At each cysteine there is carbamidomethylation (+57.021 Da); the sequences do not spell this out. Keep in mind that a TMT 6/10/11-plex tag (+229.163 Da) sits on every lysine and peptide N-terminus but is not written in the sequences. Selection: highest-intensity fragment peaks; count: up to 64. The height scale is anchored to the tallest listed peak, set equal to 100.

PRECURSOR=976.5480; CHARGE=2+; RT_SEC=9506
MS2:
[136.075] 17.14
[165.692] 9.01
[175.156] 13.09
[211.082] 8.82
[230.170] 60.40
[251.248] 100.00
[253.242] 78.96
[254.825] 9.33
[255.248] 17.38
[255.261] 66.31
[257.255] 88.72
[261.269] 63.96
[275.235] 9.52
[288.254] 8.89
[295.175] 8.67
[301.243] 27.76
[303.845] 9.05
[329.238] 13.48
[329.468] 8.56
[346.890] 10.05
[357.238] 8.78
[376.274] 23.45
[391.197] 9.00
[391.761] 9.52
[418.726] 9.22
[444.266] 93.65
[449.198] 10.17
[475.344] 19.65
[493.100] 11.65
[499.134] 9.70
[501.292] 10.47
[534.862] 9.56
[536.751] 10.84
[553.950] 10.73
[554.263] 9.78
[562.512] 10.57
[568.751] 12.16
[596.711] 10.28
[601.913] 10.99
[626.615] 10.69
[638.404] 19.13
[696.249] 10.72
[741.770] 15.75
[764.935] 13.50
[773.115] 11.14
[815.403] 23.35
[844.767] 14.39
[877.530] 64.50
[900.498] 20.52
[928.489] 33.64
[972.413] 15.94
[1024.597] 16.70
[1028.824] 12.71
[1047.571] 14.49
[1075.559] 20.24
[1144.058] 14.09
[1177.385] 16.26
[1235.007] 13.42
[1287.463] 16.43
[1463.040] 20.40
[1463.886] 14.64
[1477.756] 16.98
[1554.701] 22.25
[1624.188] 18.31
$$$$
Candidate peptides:
  VN(deam)GQEGIFPAAYVK: 99%
Calculated monoisotopic mass: 1951.0821 Da
Mass error: -0.3 ppm
Share of listed intensity explained: 35%
Cleavages seen: 9 of 13
Species: Mytilus galloprovincialis
Precursor neutral mass: 1951.081 Da
Matched peaks:
* 376.27 = y1
* 475.34 = y2
* 638.40 = y3
* 877.53 = y6
* 1024.60 = y7
* 329.24 = b1
* 444.27 = b2
* 501.29 = b3
* 815.40 = b6
* 928.49 = b7
* 1075.56 = b8
* 1477.76 = b12
* 301.24 = a1
* 900.50 = a7
* 1047.57 = a8
* 136.08 = imm. Y
* 230.17 = cleaved tag

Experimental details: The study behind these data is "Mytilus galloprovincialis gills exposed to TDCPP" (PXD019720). This sample is of Mytilus galloprovincialis origin. Recorded for this sample: run type: fraction series; material: gills; mixed conditions: control, solvent control (acetone) and TDCPP 10 µg/L at 7 and 28 days; extract: high pH reversed-phase peptide fraction; fraction: fraction 5. The peptides come from proteins digested with trypsin. Spectra were acquired on LTQ Orbitrap Elite.